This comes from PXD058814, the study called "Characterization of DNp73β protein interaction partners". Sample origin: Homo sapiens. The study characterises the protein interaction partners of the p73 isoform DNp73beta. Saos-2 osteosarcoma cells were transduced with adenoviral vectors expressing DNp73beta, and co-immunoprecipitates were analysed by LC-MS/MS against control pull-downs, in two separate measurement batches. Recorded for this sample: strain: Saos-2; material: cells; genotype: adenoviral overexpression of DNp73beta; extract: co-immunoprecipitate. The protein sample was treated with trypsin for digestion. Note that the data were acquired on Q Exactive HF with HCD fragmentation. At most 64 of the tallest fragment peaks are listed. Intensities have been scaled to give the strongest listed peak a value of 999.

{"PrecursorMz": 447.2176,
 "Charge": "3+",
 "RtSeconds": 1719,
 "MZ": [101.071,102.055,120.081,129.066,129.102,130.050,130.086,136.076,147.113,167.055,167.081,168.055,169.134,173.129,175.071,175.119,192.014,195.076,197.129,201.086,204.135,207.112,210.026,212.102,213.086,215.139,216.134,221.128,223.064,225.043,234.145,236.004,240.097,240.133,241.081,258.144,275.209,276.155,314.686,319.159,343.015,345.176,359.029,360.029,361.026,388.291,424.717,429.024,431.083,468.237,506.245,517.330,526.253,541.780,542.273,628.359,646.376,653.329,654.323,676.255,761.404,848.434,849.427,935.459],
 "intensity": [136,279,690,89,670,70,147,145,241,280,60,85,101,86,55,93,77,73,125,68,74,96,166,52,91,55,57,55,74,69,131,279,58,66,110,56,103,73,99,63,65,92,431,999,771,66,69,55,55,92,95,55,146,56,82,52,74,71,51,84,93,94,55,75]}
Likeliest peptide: QEFSSDEEIKK
Est. probability: 0.99
Modifications: none
Monoisotopic mass: 1338.6303 Da
Backbone bonds with an ion: 8 of 10
Source protein: Rho GTPase-activating protein 11A (ARHGAP11A, Q6P4F7)
Protein positions: 715-725
Order not shown by the fragments: Q1-F3
Labelled peaks:
ion	m/z
a1	101.071
imm(E)	102.055
imm(F)	120.081
y1-H2O	129.102
y1-NH3	130.086
y1	147.113
b2-H2O	240.097
b2-NH3	241.081
y2	275.209
y5-H2O++	314.686
y3	388.291
y7++	424.717
y8++	468.237
y4	517.330
y5-H2O	628.359
y5	646.376
b6-H2O	676.255
y6	761.404
y7	848.434
y8	935.459